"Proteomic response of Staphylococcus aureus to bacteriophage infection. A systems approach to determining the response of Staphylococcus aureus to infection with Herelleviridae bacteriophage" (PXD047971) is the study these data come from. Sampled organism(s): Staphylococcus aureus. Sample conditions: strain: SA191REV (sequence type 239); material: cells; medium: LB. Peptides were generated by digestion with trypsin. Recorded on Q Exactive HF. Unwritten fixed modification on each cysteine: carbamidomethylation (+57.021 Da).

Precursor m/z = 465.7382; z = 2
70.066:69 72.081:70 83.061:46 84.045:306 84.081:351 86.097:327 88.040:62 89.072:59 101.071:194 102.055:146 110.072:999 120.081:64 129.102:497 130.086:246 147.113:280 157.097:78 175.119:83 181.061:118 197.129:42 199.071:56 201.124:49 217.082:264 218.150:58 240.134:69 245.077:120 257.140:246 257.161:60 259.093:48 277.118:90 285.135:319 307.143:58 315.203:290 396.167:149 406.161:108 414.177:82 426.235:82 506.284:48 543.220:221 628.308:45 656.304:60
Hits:
  HFEELQK (0.99)
PTMs: none | Chemical formula: C42H63N11O13 | Calculated mass: 929.4607 Da | Intensity explained: 74% | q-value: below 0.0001 | From protein: Pyruvate formate-lyase-activating enzyme (pflA, Q99WZ6) | Residues the ladder does not order: H1-F2
Fragment matches: 84.05 -> immonium E-H2O; 84.08 -> immonium K-NH3; 86.10 -> immonium L/I; 101.07 -> immonium Q; 102.06 -> immonium E; 110.07 -> immonium H; 120.08 -> immonium F; 129.10 -> y1-H2O; 130.09 -> y1-NH3; 147.11 -> y1; 257.14 -> a2; 257.16 -> y2-H2O; 259.09 -> internal EE; 277.12 -> internal FE; 285.14 -> b2; 396.17 -> b3-H2O; 406.16 -> internal FEE; 414.18 -> b3; 543.22 -> b4; 628.31 -> a5; 656.30 -> b5